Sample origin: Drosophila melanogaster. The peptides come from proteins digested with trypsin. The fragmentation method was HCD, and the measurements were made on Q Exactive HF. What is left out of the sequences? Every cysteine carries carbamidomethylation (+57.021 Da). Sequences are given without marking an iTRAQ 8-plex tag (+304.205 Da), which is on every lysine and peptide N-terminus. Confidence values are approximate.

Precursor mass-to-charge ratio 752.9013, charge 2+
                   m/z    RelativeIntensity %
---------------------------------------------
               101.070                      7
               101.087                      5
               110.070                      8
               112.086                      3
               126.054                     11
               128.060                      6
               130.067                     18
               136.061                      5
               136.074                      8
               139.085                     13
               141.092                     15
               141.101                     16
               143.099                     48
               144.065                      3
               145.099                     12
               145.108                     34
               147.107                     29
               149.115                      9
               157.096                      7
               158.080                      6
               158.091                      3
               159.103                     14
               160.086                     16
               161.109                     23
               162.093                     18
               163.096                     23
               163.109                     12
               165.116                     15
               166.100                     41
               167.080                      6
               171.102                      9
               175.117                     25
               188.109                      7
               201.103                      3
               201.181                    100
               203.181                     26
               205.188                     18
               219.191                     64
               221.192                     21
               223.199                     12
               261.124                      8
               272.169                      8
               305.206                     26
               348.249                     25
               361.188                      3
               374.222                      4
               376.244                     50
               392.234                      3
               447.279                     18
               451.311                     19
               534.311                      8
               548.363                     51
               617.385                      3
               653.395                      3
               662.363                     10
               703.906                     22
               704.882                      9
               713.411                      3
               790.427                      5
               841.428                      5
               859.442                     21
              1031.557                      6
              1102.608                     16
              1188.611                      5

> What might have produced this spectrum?
AASQQS(+79.97)PK
Confidence: 99%
Runners-up: none

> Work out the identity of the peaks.
m/z 548.363: y2
m/z 376.244: b1
m/z 305.206: whole tag
m/z 348.249: a1
m/z 703.906: prec-H3PO4++
m/z 859.442: b6-H3PO4
m/z 451.311: y1
m/z 447.279: b2
m/z 662.363: b4
m/z 534.311: b3
m/z 101.070: imm. Q
m/z 1031.557: y7-H3PO4
m/z 790.427: b5
m/z 617.385: y3-H3PO4

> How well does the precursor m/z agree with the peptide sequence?
Taking 752.9027 as the calculated m/z, the error equals -1.8 ppm.

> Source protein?
Translocon-associated protein subunit alpha (l(1)G0320, Q9W335), residues 284 to 291.